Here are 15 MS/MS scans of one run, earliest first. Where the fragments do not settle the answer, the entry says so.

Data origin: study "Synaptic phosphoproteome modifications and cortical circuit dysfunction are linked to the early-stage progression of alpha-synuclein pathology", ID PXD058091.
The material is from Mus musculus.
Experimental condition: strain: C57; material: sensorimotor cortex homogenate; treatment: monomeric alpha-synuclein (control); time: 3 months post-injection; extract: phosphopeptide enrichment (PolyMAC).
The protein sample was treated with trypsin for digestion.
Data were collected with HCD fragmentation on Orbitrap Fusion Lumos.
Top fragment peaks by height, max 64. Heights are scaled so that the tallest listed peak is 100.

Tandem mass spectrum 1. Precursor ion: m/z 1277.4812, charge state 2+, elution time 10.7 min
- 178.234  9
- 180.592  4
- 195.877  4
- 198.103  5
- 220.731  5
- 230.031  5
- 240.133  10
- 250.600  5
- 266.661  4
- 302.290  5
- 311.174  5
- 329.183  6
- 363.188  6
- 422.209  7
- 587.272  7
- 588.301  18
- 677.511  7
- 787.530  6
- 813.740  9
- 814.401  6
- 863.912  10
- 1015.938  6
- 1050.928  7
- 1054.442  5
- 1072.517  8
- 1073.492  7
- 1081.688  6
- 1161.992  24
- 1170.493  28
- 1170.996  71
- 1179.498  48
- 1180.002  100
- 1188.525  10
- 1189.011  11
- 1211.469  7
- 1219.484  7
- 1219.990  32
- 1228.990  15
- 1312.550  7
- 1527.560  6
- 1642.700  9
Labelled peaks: b2-18 (240.133), b3-18 (311.174), b3 (329.183), y3 (363.188), b5 (587.272), y5 (588.301), y10-98 (1072.517), y10 (1170.493)
First choice: EKAEEEGGS(ph)EEEGSDRS(ph)PQESK
Conf.: weak
Also possible: EKAEEEGGS(ph)EEEGS(ph)DRSPQESK, very weak

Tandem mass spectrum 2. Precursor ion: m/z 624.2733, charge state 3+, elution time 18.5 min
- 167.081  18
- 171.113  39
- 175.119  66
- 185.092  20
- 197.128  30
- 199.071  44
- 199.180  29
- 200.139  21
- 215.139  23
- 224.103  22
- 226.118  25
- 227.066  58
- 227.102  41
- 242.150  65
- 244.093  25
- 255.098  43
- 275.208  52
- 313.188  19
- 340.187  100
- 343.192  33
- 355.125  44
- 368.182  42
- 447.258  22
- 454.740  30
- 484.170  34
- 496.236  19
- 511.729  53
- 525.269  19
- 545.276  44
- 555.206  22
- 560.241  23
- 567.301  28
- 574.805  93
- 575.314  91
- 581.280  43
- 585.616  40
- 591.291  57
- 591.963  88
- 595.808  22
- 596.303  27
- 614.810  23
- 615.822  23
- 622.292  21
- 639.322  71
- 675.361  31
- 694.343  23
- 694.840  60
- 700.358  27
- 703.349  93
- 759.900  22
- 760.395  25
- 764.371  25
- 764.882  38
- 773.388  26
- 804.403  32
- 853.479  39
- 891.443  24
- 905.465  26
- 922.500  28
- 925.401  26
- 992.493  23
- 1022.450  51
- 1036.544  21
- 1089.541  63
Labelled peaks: b2 (171.113), y1 (175.119), b3 (242.150), b4 (313.188), y9^2 (511.729), y5 (581.280), y8 (925.401), y9 (1022.450)
First choice: VAAAAGSGPS(ph)PPC(cam)SPGHDR
Conf.: weak
Also possible: VAAAAGS(ph)GPSPPC(cam)SPGHDR, very weak
Protein match: Phosphatidylinositol 4-kinase type 2-alpha (Pi4k2a, Q2TBE6)
Residues: 38-56
Organism: Mus musculus

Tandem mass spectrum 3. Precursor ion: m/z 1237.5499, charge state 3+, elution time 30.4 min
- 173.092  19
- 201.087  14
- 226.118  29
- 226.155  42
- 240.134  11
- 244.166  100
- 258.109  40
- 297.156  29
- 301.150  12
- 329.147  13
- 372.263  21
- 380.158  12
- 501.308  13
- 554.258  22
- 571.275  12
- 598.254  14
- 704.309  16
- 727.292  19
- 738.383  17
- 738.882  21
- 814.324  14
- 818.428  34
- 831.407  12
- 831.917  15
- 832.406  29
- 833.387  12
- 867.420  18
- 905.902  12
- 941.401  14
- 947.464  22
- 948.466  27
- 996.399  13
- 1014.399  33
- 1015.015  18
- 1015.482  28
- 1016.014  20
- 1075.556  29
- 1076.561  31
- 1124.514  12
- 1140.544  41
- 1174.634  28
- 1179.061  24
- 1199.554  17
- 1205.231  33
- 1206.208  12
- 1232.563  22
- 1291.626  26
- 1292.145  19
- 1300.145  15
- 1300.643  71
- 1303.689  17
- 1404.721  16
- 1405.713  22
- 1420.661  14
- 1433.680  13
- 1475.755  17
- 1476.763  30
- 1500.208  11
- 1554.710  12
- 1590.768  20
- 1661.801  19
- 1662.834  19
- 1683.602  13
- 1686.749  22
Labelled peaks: a2 (173.092), b2 (201.087), internal PQ (226.118), y2-18 (226.155), y2 (244.166), b3 (258.109), internal PQA (297.156), a4 (301.150), b4 (329.147), y3 (372.263), y4 (501.308), internal PQAAAD (554.258), internal PKESE (571.275), b7-18 (598.254), b8-18 (727.292), y13^2 (738.383), y13^2+i (738.882), y7 (818.428), y15^2 (831.407), y8 (947.464), b11-98 (1014.399), y19^2 (1015.015), y9 (1075.556), y9+i (1076.561), y10 (1174.634), y22-17^2 (1179.061), y24-17^2 (1291.626), y24^2 (1300.145), y11 (1303.689), y12 (1404.721), y12+i (1405.713), y13 (1475.755), y13+i (1476.763), y14 (1590.768), y15 (1661.801)
First choice: AEGAGTEEEGT(ph)PKESEPQAAADATEVKESTEEKPK
Conf.: weak
Also possible: AEGAGT(ph)EEEGTPKESEPQAAADATEVKESTEEKPK, weak
Protein match: Brain acid soluble protein 1 (Basp1, Q91XV3)
Residues: 26-60
Organism: Mus musculus

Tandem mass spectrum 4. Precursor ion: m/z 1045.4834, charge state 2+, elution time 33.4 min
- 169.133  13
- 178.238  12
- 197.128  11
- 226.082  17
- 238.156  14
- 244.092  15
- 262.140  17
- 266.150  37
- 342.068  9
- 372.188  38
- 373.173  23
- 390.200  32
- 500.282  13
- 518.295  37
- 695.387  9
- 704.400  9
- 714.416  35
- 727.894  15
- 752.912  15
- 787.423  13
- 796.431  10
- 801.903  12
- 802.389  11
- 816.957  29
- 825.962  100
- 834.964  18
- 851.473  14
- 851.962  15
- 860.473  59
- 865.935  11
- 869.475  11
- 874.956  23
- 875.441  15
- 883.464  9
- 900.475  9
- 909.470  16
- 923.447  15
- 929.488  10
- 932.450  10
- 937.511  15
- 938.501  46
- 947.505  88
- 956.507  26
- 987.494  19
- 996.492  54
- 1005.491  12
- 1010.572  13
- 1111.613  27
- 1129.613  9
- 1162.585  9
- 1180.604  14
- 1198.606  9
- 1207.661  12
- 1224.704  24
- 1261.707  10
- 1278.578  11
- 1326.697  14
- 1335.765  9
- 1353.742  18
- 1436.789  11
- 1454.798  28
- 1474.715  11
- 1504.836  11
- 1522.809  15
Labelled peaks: internal PV-28 (169.133), internal PV (197.128), b3-98 (244.092), y2 (262.140), b3 (342.068), y3-18 (372.188), y3-17 (373.173), y3 (390.200), y4-18 (500.282), y4 (518.295), y6 (714.416), b15-98^2 (801.903), y15-98^2 (825.962), b16-98^2 (865.935), y15^2 (874.956), y16-98^2 (909.470), b17-98^2 (923.447), parent-98^2 (996.492), y9-98 (1010.572), y11-98 (1224.704), b12-98 (1278.578), y12-98 (1353.742), y13-98 (1454.798)
First choice: SSS(ph)PVTELTARS(ph)PVKQDK
Conf.: moderate
Also possible: SS(ph)SPVTELTARS(ph)PVKQDK, very weak; S(ph)SSPVTELTARS(ph)PVKQDK, very weak
Protein match: Serine/arginine repetitive matrix protein 2 (Srrm2, Q8BTI8)
Residues: 1066-1083
Organism: Mus musculus

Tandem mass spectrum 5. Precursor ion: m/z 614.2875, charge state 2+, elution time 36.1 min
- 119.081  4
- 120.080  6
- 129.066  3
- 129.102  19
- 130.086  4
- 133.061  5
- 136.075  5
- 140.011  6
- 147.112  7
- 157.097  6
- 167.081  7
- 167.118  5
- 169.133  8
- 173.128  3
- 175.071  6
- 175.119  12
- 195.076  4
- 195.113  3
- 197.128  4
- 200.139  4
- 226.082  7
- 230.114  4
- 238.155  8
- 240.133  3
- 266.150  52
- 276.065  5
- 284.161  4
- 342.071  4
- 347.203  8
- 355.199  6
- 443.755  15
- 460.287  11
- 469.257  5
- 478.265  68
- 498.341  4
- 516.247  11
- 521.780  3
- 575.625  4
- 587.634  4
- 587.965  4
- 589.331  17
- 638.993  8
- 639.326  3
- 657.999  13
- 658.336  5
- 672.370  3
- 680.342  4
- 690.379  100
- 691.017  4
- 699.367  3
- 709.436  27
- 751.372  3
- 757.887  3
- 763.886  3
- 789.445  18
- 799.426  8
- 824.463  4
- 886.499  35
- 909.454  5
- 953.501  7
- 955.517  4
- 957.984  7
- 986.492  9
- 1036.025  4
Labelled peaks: internal PV-28 (169.133), b2 (175.071), y1 (175.119), internal PV (197.128), b3 (342.071), y3 (347.203), y8^2 (443.755), y4 (460.287), y9-98^2 (478.265), y10-98^2 (521.780), y5 (589.331), y6-18 (672.370), y6 (690.379), y7 (789.445), y8 (886.499), y9-98 (955.517)
First choice: SSS(ph)PVTELTAR
Conf.: very strong
Calculated mass: 1226.5544 Da
Precursor error: +4.9 ppm
Bonds covered: 8 of 10
Protein match: Serine/arginine repetitive matrix protein 2 (Srrm2, Q8BTI8)
Residues: 1066-1076
Organism: Mus musculus
Residues the ladder does not order: T9-A10
Probable co-eluting peptide: DC(cam)EDPNPLIR, 2+, precursor 614.79. Ions: b2 (276.065), y4 (498.341), y6 (709.436), y7 (824.463), y8 (953.501)

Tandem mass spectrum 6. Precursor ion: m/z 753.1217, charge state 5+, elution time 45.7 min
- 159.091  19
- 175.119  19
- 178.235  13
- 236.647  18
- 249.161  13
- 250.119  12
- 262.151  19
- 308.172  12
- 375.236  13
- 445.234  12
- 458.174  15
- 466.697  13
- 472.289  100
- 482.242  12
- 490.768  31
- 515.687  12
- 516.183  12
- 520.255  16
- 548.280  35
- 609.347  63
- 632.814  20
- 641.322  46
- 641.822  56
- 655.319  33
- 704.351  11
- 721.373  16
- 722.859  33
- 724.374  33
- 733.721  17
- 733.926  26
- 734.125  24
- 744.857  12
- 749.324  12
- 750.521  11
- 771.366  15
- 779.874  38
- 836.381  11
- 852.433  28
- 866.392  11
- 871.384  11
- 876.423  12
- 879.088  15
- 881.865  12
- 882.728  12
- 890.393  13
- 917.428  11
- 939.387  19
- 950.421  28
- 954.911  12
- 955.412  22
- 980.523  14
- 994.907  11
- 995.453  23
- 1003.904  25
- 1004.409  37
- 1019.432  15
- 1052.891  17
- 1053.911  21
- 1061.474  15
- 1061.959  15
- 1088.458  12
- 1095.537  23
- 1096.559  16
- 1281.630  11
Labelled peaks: imm. W (159.091), y1 (175.119), y4^2 (236.647), y2 (262.151), b3 (308.172), y3 (375.236), b4 (445.234), b8^2 (458.174), b9-98^2 (466.697), y4 (472.289), y11^3 (482.242), y8^2 (490.768), b9^2 (515.687), y12^3 (520.255), y9^2 (548.280), y5 (609.347), y10-17^2 (632.814), y10^2 (641.322), y10^2+i (641.822), y11^2 (722.859), y6 (724.374), y12-17^2 (771.366), y12^2 (779.874), y7 (852.433), b16-98^2 (881.865), b17-98^2 (939.387), y8 (980.523), b18-98^2 (1003.904), b18-98^2+i (1004.409), b10-98 (1019.432), b18^2 (1052.891), y10 (1281.630)
First choice: IGHHSTS(ph)DDSSAYRS(ph)VDEVNYWDKQDHPISR
Conf.: very weak
Also possible: IGHHSTS(ph)DDSS(ph)AYRSVDEVNYWDKQDHPISR, very weak; IGHHS(ph)TSDDSSAYRS(ph)VDEVNYWDKQDHPISR, very weak; IGHHS(ph)TSDDSS(ph)AYRSVDEVNYWDKQDHPISR, very weak

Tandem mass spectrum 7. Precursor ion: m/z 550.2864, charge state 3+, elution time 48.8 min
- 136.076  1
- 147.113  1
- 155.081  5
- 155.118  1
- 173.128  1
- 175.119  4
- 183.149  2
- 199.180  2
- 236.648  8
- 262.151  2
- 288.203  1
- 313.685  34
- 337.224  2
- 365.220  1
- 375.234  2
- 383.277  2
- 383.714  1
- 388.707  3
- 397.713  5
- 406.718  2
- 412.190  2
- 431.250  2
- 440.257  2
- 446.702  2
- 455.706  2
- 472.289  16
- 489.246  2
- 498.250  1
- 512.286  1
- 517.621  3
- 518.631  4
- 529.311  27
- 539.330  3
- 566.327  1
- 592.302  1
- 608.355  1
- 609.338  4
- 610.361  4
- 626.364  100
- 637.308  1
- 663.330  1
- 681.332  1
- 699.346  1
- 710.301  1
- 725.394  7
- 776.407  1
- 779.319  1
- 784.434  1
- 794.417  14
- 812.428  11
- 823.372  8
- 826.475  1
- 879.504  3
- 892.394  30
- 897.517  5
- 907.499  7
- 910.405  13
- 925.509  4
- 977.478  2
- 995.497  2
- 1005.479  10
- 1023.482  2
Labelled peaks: internal PG (155.081), y1 (175.119), a2 (199.180), y4^2 (236.648), y2 (262.151), y6^2 (313.685), internal LPGP (365.220), y3 (375.234), b3 (383.277), b8-98^2 (406.718), b7^2 (412.190), b8-18^2 (446.702), b8^2 (455.706), y4 (472.289), y5-17 (512.286), y5 (529.311), b5-98 (539.330), y6-18 (608.355), y6-17 (609.338), y6 (626.364), b5 (637.308), b7-98 (725.394), b8-98 (812.428), b7 (823.372), y8 (826.475), b8-18 (892.394), b8 (910.405), b9-98 (925.509), a9 (995.497), b9-18 (1005.479), b9 (1023.482)
First choice: LLRSS(ph)ADSLPGPISR
Conf.: weak
Also possible: LLRS(ph)SADSLPGPISR, weak
Protein match: Nuclear receptor coactivator 5 (Ncoa5, Q91W39)
Residues: 374-388
Organism: Mus musculus

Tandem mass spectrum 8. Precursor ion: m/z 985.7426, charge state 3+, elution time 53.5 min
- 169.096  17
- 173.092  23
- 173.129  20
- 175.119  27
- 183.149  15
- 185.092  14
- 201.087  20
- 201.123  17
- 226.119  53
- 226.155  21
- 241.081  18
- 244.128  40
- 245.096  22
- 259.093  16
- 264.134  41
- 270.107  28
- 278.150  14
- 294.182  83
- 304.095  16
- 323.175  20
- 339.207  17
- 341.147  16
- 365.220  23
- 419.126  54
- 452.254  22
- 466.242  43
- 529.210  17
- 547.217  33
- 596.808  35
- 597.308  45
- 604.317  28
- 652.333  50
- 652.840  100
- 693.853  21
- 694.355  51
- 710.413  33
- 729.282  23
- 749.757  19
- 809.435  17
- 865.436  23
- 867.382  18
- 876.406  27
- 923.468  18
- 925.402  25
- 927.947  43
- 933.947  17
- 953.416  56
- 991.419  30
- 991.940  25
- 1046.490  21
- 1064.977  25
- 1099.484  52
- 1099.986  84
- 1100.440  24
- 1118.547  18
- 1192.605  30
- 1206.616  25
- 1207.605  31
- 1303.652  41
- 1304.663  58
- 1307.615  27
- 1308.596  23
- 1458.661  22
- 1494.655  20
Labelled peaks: b2 (245.096), y2 (294.182), internal MGD (304.095), y3 (365.220), internal MGDD (419.126), y4 (452.254), y12^2 (596.808), y12^2+i (597.308), b7-98 (729.282), y9 (865.436), y17^2 (876.406), y18-17^2 (925.402), y20^2 (1064.977), y21-98^2 (1099.484), y21-98^2+i (1099.986), y11-17 (1118.547), y12 (1192.605), y13 (1307.615)
First choice: (ac)-AMGDDKS(ph)FDDEESVDGNRPSSAASAFK
Conf.: strong
Calculated mass: 2954.1913 Da
Precursor error: +4.9 ppm
Bonds covered: 9 of 26
Protein match: Isoform 3 of CLIP-associating protein 2 (Clasp2, Q8BRT1-6)
Residues: 2-28
Organism: Mus musculus
Residues the ladder does not order: A1-M2, G3-S7, F8-D10, E11-V14, G16-R18, P19-A23, F26-K27

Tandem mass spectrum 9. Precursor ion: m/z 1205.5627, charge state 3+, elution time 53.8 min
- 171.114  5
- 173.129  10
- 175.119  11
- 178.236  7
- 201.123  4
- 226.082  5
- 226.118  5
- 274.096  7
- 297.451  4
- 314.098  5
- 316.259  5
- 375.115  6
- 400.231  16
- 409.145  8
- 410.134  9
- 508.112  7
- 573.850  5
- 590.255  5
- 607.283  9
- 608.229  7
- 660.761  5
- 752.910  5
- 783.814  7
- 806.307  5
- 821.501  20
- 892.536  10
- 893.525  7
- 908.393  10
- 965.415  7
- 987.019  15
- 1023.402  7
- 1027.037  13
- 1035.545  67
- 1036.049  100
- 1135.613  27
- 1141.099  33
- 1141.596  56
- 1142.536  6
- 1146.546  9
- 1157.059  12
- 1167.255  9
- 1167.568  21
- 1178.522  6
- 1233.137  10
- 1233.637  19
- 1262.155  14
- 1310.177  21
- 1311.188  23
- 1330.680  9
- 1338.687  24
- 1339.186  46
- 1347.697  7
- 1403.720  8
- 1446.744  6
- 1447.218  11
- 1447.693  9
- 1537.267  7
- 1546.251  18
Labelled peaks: y1 (175.119), b2-17 (226.082), y3 (400.231), b4-17 (508.112), y7 (821.501), y8 (892.536), y17^2 (987.019), y18-17^2 (1027.037), y18^2 (1035.545), y18^2+i (1036.049), y10 (1135.613), y20^2 (1141.099), y20^2+i (1141.596), y22^2 (1233.137), y11-17 (1233.637), y24^2 (1310.177), y12-17 (1330.680), y25^2 (1338.687), y25^2+i (1339.186), y12 (1347.697), y29-17^2 (1537.267)
First choice: QNS(ph)DPTSEGPGPSPNPPSWVRPDNEAPPKVPQR
Conf.: moderate
Also possible: QNSDPT(ph)SEGPGPSPNPPSWVRPDNEAPPKVPQR, very weak; QNSDPTS(ph)EGPGPSPNPPSWVRPDNEAPPKVPQR, very weak
Protein match: Misshapen-like kinase 1 (Mink1, Q9JM52)
Residues: 642-674
Organism: Mus musculus

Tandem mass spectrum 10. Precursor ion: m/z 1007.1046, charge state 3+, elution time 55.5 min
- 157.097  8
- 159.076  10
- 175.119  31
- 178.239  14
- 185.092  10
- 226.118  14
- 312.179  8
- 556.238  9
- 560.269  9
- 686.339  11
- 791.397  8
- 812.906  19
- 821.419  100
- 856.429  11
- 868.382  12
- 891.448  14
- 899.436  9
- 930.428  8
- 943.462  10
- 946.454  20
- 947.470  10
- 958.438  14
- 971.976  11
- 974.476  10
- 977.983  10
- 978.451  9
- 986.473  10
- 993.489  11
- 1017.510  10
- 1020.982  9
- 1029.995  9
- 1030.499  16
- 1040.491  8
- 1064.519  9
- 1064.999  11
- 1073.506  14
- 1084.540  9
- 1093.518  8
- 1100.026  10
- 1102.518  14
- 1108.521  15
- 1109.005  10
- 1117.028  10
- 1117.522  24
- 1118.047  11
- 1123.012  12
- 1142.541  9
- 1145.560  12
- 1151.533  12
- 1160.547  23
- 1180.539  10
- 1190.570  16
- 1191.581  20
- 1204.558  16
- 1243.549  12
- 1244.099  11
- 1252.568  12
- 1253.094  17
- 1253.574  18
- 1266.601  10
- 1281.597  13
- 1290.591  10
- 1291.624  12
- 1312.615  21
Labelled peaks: b2 (159.076), y1 (175.119), y2 (312.179), y5 (686.339), y13-17^2 (812.906), y13^2 (821.419), y7 (946.454), y17-98^2 (986.473), y18-98^2 (1029.995), y18-98^2+i (1030.499), y19-98^2 (1073.506), y8 (1093.518), y20-98^2 (1117.028), y20-98^2+i (1117.522), y21-98^2 (1160.547), y9 (1190.570), y9+i (1191.581), y10 (1291.624)
First choice: ASDSGPSSSSSSSSS(ph)PPRTPFPYITC(cam)HR
Conf.: moderate
Also possible: ASDSGPSSSSSSSS(ph)SPPRTPFPYITC(cam)HR, very weak
Protein match: Drebrin (Dbn1, Q9QXS6)
Residues: 330-357
Organism: Mus musculus

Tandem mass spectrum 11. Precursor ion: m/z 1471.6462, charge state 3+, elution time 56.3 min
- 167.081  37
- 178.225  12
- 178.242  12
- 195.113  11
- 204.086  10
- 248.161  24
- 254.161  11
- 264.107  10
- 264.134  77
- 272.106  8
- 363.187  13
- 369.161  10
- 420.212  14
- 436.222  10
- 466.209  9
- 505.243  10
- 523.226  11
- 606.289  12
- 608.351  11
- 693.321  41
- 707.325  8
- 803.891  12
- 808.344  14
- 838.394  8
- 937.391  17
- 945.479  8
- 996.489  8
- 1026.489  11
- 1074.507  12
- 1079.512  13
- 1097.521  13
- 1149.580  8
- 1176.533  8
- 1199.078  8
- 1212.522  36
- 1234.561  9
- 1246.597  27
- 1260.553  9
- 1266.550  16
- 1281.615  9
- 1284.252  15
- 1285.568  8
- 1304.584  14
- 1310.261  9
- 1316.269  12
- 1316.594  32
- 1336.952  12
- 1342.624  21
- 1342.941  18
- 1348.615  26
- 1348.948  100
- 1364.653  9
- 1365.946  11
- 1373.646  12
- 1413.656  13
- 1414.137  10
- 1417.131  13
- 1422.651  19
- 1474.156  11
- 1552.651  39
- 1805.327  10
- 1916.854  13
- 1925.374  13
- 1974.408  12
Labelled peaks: y2 (248.161), b3-98 (272.106), y3 (363.187), b4-98 (369.161), y4 (420.212), internal PPPSG (436.222), b5-98 (466.209), y5 (606.289), y6 (693.321), b8-98 (707.325), y7 (808.344), y8 (937.391), y10 (1212.522), y37^3 (1348.615), y37^3+i (1348.948), y25^2 (1474.156), y13 (1552.651), y35-17^2 (1916.854), y35^2 (1925.374)
First choice: MAS(ph)PPPSGPPSAAHTPFHQSPVEEKSEPQDFQEDSWGDTK
Conf.: moderate
Also possible: MASPPPSGPPSAAHT(ph)PFHQSPVEEKSEPQDFQEDSWGDTK, very weak
Protein match: Microtubule-associated protein 1A (Map1a, Q9QYR6)
Residues: 989-1028
Organism: Mus musculus

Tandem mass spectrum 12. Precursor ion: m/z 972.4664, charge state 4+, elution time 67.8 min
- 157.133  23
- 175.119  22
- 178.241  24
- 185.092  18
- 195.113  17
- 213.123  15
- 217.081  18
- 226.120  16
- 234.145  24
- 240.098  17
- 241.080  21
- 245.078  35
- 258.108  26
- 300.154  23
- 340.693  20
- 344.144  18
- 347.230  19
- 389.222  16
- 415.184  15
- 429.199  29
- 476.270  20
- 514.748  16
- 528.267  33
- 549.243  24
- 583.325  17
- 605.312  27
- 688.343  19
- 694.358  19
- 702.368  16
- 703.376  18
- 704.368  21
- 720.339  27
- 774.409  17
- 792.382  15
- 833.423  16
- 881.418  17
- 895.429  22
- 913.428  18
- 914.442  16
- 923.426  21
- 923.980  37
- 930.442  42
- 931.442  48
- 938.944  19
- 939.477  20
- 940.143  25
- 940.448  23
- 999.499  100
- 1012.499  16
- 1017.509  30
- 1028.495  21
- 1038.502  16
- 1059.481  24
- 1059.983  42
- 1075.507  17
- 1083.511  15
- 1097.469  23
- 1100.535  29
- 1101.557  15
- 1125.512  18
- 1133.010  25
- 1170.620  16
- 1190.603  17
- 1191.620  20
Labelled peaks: a2 (157.133), y2 (234.145), b3 (300.154), internal DEV (344.144), y3 (347.230), b4 (429.199), y4 (476.270), b5 (528.267), y9^2 (549.243), internal PPPPPP (583.325), y5 (605.312), y6 (720.339), y7 (833.423), b9-18 (913.428), b9 (931.442), y9-98 (999.499), b10 (1028.495), y9 (1097.469), y10-98 (1100.535)
First choice: ALDEVTSSQPPPPPPPPPPTQEAQETTPS(ph)LDEELSK
Conf.: strong
Calculated mass: 3885.8085 Da
Precursor error: +7.2 ppm
Bonds covered: 12 of 35
Protein match: Drebrin (Dbn1, Q9QXS6)
Residues: 403-438
Organism: Mus musculus
Residues the ladder does not order: A1-D3, T6-Q9, P11-T27, P28-S29, S35-K36

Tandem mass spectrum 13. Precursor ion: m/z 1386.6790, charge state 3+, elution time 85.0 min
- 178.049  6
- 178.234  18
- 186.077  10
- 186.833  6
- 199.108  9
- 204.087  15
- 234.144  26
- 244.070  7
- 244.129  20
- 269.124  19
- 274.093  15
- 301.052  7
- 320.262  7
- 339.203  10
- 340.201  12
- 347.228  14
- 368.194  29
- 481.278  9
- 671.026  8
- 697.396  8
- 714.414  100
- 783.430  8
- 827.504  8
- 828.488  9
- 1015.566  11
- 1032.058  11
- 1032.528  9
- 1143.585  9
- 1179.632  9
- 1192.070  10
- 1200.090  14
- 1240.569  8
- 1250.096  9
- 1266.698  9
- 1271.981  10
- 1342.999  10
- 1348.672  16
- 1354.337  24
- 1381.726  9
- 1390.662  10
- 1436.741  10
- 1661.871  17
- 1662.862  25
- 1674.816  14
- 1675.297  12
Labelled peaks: y2 (234.144), b3 (244.129), internal PGN (269.124), b4-18 (339.203), y3 (347.228), internal PGNV (368.194), internal PGNVI (481.278), y7 (714.414), y8 (827.504), b23-98^2 (1200.090), b23-17^2 (1240.569), y16 (1661.871), y16+i (1662.862)
First choice: AATITGTLSRIS(ph)LNDDEEEKGTNPEGLSYSTLPGNVISK
Conf.: very weak
Also possible: AATITGTLS(ph)RISLNDDEEEKGTNPEGLSYSTLPGNVISK, very weak; AATITGT(ph)LSRISLNDDEEEKGTNPEGLSYSTLPGNVISK, very weak; AATIT(ph)GTLSRISLNDDEEEKGTNPEGLSYSTLPGNVISK, very weak

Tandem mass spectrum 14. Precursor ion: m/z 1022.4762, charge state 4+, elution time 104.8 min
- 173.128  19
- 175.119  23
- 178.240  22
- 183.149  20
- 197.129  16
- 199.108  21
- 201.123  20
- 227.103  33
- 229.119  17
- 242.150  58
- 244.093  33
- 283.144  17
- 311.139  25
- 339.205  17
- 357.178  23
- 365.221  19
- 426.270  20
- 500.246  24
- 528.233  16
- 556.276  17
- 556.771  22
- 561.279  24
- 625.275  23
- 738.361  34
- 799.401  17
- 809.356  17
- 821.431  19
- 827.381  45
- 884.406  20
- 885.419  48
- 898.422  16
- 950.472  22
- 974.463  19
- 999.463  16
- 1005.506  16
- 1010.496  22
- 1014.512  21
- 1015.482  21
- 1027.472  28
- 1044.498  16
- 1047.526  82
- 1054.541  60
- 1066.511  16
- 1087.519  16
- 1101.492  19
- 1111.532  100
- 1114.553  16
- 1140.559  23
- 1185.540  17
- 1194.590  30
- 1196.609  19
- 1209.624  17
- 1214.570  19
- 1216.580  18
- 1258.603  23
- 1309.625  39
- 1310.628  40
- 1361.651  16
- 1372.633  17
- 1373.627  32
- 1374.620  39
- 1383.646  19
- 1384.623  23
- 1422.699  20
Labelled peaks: a2 (173.128), y1 (175.119), b2 (201.123), internal NEI (357.178), b5 (500.246), internal PTEAE (528.233), y9^2 (556.276), y5 (625.275), y6 (738.361), b8 (827.381), y7 (885.419), b9 (898.422), b10 (1027.472), y29^3 (1087.519), y9 (1111.532), b11 (1140.559), y10 (1258.603), y24-18^2 (1372.633), y11 (1373.627), y11+i (1374.620)
First choice: SLGQNPTEAELQGM(ox)VNEIDKDGNGTVDFPEFLTMMSR
Conf.: strong
Calculated mass: 4085.8656 Da
Precursor error: +2.5 ppm
Bonds covered: 13 of 36
Protein match: Calmodulin-like protein 3 (Calml3, Q9D6P8)
Residues: 39-75
Organism: Mus musculus
Residues the ladder does not order: S1-L2, G3-N5, P6-E8, Q12-V26, P29-E30, T33-S36

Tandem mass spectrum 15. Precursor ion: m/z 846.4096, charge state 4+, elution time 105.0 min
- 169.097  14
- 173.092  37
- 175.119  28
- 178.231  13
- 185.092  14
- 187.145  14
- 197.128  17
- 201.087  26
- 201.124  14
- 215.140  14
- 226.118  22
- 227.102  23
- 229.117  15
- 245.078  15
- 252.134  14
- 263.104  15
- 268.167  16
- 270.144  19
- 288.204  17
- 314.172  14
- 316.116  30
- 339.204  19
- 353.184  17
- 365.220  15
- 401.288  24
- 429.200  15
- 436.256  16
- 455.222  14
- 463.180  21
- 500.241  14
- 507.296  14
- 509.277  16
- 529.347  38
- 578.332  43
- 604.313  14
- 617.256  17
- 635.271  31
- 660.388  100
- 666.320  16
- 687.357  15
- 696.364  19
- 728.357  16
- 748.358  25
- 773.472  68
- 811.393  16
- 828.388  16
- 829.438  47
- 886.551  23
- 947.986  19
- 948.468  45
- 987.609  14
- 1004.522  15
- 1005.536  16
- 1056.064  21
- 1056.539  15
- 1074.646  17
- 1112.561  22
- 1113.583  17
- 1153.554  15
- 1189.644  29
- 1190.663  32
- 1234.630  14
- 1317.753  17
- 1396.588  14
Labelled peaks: b2 (173.092), y1 (175.119), y2 (288.204), internal EAI (314.172), internal DEA (316.116), y3 (401.288), internal DEAI (429.200), internal AFDE (463.180), y4 (529.347), b6-18 (617.256), b6 (635.271), y5 (660.388), b7 (748.358), y6 (773.472), y7 (886.551), y16-98^2 (947.986), y8 (987.609), y17-98^2 (1004.522), y9 (1074.646), y19-98^2 (1112.561), y10 (1189.644), y11 (1317.753)
First choice: TAFDEAIAELDTLS(ph)EESYKDSTLIMQLLR
Conf.: moderate
Also possible: TAFDEAIAELDTLSEES(ph)YKDSTLIMQLLR, very weak
Protein match: 14-3-3 protein zeta/delta (Ywhaz, P63101)
Residues: 194-222
Organism: Mus musculus